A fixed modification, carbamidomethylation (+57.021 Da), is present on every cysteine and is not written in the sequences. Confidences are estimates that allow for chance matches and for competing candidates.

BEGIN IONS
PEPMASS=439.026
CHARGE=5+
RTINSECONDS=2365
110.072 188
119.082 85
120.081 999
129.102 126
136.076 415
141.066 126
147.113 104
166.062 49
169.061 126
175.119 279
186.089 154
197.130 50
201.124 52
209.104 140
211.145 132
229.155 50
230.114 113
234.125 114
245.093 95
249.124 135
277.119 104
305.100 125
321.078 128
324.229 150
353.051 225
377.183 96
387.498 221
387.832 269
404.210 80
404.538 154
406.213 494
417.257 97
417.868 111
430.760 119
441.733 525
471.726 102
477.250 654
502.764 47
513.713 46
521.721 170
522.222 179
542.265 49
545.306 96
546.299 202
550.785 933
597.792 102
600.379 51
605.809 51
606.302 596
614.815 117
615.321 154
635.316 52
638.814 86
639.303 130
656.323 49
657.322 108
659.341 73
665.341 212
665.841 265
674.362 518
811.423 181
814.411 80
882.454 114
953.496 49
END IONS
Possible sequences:
#1 ANFELTSVTQFAAHQENKR, 99%
Chemical formula: C95H147N29O31
Calculated mass: 2190.0818 Da
Matched intensity: 65%
Bond coverage: 11 of 18
Organism: Homo sapiens
Order not shown by the fragments: A1-N2, F3-V8, N17-K18
Marked peaks: 110.072: H immonium; 120.081: F immonium; 169.061: b2-NH3; 175.119: y1; 186.089: b2; 201.124: int VT; 209.104: int AH; 230.114: int TQ; 249.124: int FE-CO; 277.119: int FE; 377.183: int TQF; 406.213: y6²⁺; 417.257: y3; 441.733: y7²⁺; 477.250: y8²⁺; 542.265: y9-NH3²⁺; 546.299: y4; 550.785: y9²⁺; 605.809: y10-H2O²⁺; 606.302: y10-NH3²⁺; 614.815: y10²⁺; 615.321: y10²⁺ iso1; 665.341: y11²⁺; 665.841: y11²⁺ iso1; 674.362: y5; 811.423: y6; 814.411: b15-H2O²⁺; 882.454: y7; 953.496: y8

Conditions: Taxon: Homo sapiens. Digestion of the proteins employed trypsin. These are HCD spectra.